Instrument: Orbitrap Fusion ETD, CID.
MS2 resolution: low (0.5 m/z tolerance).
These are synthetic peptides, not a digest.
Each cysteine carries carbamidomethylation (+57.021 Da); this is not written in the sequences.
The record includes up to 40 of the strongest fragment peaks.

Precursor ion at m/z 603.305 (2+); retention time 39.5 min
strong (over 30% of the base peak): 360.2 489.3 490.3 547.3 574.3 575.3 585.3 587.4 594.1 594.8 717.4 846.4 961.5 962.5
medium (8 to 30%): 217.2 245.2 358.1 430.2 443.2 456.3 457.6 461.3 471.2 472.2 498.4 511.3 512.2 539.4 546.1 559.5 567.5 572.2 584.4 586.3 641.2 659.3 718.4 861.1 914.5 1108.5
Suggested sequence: PFDEIGGPAFR
Match confidence: 0.99
Mods: none; Explained intensity: 55%; Cleavages seen: 5 of 10; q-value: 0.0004; Observed mass: 1204.595 Da
Annotated peaks:
489.3: b4
961.5: y9
594.1: prec-H2O^2+
717.4: y7
547.3: y5
360.2: b3
846.4: y8
962.5: y9 M+1
217.2: a2
245.2: b2
718.4: y7 M+1
471.2: b4-H2O
1108.5: y10
659.3: b6
641.2: b6-H2O